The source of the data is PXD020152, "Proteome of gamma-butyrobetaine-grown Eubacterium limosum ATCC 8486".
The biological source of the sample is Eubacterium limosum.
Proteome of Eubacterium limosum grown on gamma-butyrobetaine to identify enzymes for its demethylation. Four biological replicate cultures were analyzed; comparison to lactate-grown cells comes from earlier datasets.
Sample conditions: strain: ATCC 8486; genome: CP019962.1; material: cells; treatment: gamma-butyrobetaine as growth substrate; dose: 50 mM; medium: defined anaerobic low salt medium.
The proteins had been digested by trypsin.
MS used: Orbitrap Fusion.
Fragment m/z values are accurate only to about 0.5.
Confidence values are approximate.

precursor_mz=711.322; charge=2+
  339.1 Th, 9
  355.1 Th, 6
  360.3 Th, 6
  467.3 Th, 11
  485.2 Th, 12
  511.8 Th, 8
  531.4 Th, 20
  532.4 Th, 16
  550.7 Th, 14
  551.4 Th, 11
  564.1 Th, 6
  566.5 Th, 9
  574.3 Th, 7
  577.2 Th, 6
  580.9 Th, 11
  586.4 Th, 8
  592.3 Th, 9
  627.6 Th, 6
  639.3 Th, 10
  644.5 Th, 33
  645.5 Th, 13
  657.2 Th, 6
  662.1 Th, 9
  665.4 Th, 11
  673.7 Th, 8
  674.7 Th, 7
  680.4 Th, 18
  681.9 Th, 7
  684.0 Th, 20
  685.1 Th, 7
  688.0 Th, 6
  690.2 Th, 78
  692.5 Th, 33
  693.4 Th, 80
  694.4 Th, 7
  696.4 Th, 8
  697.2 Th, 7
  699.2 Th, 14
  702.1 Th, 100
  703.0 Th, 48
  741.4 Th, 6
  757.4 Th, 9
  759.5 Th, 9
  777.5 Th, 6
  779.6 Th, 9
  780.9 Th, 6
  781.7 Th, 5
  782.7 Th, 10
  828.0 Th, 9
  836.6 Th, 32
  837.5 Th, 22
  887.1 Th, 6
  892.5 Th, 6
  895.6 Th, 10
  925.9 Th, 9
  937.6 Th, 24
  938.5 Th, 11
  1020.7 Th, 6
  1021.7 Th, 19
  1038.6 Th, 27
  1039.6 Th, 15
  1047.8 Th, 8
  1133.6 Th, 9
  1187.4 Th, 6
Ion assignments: 702.1: prec-H2O++; 692.5: y7; 836.6: y9; 1038.6: y11; 937.6: y10; 837.5: y9 isotope; 1039.6: y11 isotope; 485.2: b4; 938.5: y10 isotope; 467.3: b4-H2O; 779.6: y8; 1133.6: b11; 586.4: b5; 1020.7: y11-H2O; 360.3: y4
Best hit: YGYTTGSC[Carbamidomethyl]ATAAAK
Estimated probability: 0.99
Modified residues: carbamidomethylation on C8 | Taxon: Eubacterium limosum | Observed mass: 1420.629 Da